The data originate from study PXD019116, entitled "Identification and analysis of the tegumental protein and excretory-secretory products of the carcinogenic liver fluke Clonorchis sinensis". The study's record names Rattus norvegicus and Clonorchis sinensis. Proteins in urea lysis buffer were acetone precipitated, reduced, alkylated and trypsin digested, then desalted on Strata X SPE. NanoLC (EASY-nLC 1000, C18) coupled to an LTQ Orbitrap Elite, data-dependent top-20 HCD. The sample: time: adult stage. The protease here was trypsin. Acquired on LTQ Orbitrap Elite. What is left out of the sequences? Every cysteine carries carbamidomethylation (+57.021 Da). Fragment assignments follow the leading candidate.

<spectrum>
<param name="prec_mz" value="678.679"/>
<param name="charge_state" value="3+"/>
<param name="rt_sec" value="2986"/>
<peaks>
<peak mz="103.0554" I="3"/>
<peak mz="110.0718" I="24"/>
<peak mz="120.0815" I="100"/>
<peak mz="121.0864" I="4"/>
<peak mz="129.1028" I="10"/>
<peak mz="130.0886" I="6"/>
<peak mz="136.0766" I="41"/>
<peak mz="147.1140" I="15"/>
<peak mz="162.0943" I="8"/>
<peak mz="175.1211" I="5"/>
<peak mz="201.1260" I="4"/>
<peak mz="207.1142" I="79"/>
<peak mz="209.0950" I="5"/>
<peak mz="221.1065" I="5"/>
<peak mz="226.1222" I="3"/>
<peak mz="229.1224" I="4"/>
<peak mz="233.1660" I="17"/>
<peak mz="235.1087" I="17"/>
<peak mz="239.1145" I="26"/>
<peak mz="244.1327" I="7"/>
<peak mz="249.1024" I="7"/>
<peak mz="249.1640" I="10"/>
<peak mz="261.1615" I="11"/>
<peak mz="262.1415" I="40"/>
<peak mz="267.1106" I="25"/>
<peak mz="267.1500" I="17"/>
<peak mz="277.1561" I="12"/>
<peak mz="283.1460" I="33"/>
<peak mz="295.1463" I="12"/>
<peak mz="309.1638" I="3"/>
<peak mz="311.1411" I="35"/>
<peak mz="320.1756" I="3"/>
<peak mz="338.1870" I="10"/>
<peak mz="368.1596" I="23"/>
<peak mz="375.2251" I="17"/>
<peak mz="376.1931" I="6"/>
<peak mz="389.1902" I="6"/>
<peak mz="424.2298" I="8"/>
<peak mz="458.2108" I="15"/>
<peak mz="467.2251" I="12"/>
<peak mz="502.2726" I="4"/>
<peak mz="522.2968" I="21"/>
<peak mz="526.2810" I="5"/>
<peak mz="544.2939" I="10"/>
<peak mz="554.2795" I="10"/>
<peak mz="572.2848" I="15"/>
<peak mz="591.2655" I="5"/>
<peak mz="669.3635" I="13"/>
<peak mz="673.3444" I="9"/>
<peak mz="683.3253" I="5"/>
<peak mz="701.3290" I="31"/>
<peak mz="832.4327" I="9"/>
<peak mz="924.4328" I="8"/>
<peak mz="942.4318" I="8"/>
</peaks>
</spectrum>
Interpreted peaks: [(110.0718, "immonium H"), (120.0815, "immonium F"), (121.0864, "immonium F+i"), (129.1028, "y1-H2O"), (130.0886, "y1-NH3"), (136.0766, "immonium Y"), (147.1140, "y1"), (201.1260, "internal VT"), (207.1142, "a2"), (221.1065, "internal TH-H2O"), (233.1660, "internal FI-CO"), (235.1087, "b2"), (239.1145, "internal TH"), (244.1327, "y2-H2O"), (261.1615, "internal FI"), (262.1415, "y2"), (267.1106, "internal HE"), (267.1500, "internal FF-CO"), (277.1561, "internal IY"), (283.1460, "internal YF-CO"), (295.1463, "internal FF"), (311.1411, "internal YF"), (368.1596, "internal THE"), (375.2251, "y3"), (458.2108, "internal YFF"), (467.2251, "internal VTHE"), (522.2968, "y4"), (544.2939, "a5"), (554.2795, "b5-H2O"), (572.2848, "b5"), (669.3635, "y5"), (683.3253, "b12²⁺"), (701.3290, "b6"), (832.4327, "y6"), (924.4328, "b9-H2O"), (942.4318, "b9")]
ID: SFVTHEPGSFIYFFLDK (99%)
Modified residues: none
Chemical formula: C100H136N20O26
Bond coverage: 10 of 16
Protein: Dynein light chain (CSKR_114028, A0A8T1MYM3)
Protein's organism: Clonorchis sinensis
Measured neutral mass: 2033.015 Da
Termini: one end was not made by the enzyme
Order taken from the database: S1-F2, V3-H5, P7-S9, F10-I11